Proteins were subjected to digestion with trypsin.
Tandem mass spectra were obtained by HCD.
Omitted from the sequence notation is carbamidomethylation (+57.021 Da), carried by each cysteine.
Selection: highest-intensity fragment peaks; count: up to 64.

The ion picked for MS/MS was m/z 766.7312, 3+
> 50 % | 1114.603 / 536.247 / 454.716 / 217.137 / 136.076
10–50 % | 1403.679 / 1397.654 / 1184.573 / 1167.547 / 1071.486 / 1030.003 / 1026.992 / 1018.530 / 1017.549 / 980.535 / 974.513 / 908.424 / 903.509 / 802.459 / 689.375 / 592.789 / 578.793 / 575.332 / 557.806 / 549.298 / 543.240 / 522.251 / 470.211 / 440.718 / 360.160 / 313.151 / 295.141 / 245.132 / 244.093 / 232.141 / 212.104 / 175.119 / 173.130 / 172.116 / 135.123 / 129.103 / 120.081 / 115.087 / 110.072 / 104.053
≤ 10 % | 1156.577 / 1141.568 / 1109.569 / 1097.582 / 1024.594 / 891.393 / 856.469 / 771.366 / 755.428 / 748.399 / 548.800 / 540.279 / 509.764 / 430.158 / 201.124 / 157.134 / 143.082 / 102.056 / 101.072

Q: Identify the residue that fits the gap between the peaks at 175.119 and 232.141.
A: The distance between the peaks is 57.022, which fits the residue mass of glycine (G), 57.021.

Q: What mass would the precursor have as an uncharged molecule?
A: 2297.172 Da [(m/z − 1.00728) × 3].

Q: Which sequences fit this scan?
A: (carb)-VIEDRDHYIPNTLNPVFGR (90%)

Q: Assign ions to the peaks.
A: {"imm(E)": 102.056, "imm(H)": 110.072, "a1+": 115.087, "imm(F)": 120.081, "imm(Y)": 136.076, "b1+": 143.082, "y1+": 175.119, "int(PN)": 212.104, "y2+": 232.141, "int(PNT-H2O)": 295.141, "int(PNT)": 313.151, "b7++": 454.716, "b8++": 536.247, "int(PNTLN)": 540.279, "y10-H2O++": 548.800, "y10-H2O++ isotope": 549.298, "y10++": 557.806, "y5+": 575.332, "b9++": 592.789, "y6+": 689.375, "b6+": 771.366, "y7+": 802.459, "b7-NH3+": 891.393, "y8+": 903.509, "b7+": 908.424, "y9+": 1017.549, "b8+": 1071.486, "y10-NH3+": 1097.582, "y10+": 1114.603, "a9+": 1156.577, "b9-NH3+": 1167.547, "b9+": 1184.573}

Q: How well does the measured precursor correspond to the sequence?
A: The calculated m/z equals 766.7257; accordingly, the error equals +7.2 ppm.